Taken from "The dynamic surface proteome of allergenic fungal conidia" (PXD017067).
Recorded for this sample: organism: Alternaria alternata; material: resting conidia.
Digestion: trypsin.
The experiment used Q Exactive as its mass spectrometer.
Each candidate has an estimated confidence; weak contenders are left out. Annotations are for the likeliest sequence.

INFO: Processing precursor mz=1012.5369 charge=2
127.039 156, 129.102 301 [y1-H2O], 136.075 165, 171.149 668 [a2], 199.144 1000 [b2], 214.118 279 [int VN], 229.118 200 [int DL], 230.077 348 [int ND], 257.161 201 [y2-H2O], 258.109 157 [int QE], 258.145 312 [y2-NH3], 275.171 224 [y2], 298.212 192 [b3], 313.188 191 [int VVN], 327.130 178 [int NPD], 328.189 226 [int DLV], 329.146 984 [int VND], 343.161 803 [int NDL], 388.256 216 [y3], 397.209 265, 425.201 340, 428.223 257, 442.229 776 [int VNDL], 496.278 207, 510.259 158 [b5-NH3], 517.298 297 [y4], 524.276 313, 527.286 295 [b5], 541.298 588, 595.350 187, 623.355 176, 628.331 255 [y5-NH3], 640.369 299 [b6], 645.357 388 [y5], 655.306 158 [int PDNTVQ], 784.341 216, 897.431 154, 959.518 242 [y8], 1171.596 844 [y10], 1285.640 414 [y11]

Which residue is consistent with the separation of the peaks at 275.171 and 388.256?
It works out to 113.085, which fits leucine or isoleucine (L/I) (residue mass 113.084).

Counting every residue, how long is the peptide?
A total of 18 residues.

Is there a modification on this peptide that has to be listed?
No, nothing to report.

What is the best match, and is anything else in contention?
1. VVVNDLVNPDNTVQEIQK: 0.99

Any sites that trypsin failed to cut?
None.

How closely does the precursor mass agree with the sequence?
The error is +0.3 ppm relative to the theoretical m/z of 1012.5366.

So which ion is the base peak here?
At m/z 199.144 the ion is b2, which denotes the first 2 residues (VV), charge 1+.